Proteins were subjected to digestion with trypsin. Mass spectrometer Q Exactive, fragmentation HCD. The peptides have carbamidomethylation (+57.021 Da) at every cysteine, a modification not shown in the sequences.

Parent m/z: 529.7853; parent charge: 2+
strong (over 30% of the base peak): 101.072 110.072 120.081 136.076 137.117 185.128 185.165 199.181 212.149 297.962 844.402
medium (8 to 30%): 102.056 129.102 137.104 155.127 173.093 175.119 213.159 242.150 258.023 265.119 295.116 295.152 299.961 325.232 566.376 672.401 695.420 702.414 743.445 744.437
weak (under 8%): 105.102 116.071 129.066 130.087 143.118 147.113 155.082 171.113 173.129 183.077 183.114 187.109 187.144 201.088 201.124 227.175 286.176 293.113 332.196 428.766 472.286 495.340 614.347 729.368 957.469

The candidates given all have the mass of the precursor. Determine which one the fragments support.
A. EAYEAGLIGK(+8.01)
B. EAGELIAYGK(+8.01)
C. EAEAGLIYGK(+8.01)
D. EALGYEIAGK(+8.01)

Answer: A
Per candidate, the matched b and y ions number 7 for A, 3 for B, 3 for C and 3 for D.

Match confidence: confident
Identified fragments:
imm. Y	136.076
y1-H2O	137.117
y2	212.149
a1	102.056
y6	566.376
y1	155.127
a2	173.093
int. AGL	242.150
y3	325.232
y7	695.420
b2	201.088
y5	495.340
b2-H2O	183.077